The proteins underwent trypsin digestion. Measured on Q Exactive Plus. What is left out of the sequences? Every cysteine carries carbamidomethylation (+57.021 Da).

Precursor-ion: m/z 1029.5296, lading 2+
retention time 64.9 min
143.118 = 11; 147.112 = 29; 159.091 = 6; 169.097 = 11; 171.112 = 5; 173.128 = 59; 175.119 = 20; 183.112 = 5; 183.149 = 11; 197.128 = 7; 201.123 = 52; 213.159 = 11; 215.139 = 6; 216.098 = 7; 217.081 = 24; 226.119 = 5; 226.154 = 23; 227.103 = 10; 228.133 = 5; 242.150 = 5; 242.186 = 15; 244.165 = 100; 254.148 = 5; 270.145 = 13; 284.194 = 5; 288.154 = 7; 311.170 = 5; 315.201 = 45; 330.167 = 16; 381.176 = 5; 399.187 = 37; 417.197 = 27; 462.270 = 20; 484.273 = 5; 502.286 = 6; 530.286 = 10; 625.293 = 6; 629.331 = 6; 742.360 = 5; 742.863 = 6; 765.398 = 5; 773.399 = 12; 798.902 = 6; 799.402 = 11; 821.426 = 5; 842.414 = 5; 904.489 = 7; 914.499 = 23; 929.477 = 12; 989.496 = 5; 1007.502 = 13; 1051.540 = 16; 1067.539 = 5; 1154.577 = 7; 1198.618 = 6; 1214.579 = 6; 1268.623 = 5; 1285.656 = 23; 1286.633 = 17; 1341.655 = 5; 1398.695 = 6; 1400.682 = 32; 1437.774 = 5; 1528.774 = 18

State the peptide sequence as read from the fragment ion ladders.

The precursor at m/z 1029.5296, charge 2+, has a neutral mass of 2057.045 Da.

y ladder, starting at 19.018 for water plus a proton, read from the C-terminus:
y1 147.112: +128.094 = K
y2 244.165: +97.053 = P
y3 315.201: +71.036 = A
y4 462.270: +147.069 = F
y? 904.489: +442.219 = a gap, left open
y? 1051.540: +147.051 = F
y? 1198.618: +147.078 = F
y? 1285.656: +87.038 = S
y? 1400.682: +115.026 = D
y? 1528.774: +128.092 = K
How far from the last y ion to MH+? 529.28 = a gap, left open

From a start of one proton (1.007), the b ions read from the N-terminal end:
b2 201.123: +200.116 = a gap, perhaps L/I + S, or T + V
b3 288.154: +87.031 = S
b4 417.197: +129.043 = E
b5 530.286: +113.089 = L/I
b7 773.399: +243.113 = a gap, perhaps D + K, or G + W
b9 1007.502: +234.103 = a gap, perhaps A + Y, or F + S, or H + P
b10 1154.577: +147.075 = F

So far the sequence reads {200.116}SELKDSFF{442.219}FAPK, with masses in place of the unread parts. L stands for leucine or isoleucine, which have the same mass.

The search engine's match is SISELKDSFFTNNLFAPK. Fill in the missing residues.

200.116 Da is SI, whose residues add up to 200.116.
442.219 Da is TNNL, whose residues add up to 442.218.
Calculated mass 2057.047 Da; observed 2057.045 Da.

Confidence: high, 99%
Peak labels: y1 = 147.112, internal-AP = 169.097, a2 = 173.128, b2-H2O = 183.112, b2 = 201.123, internal-TN = 216.098, internal-SE = 217.081, y2-H2O = 226.154, internal-NL = 228.133, internal-LK = 242.186, y2 = 244.165, b3-H2O = 270.145, b3 = 288.154, y3 = 315.201, internal-ISE = 330.167, b4-H2O = 399.187, b4 = 417.197, y4 = 462.270, a5 = 502.286, b5 = 530.286, b13++ = 742.360, b13++ 13C = 742.863, b7 = 773.399, b14++ = 798.902, b14++ 13C = 799.402, y14++ = 821.426, b8-H2O = 842.414, y8 = 904.489, y16++ = 929.477, b9-H2O = 989.496, b9 = 1007.502, y9 = 1051.540, b10 = 1154.577, y10 = 1198.618, y11-NH3 = 1268.623, y11 = 1285.656, y12 = 1400.682, y13 = 1528.774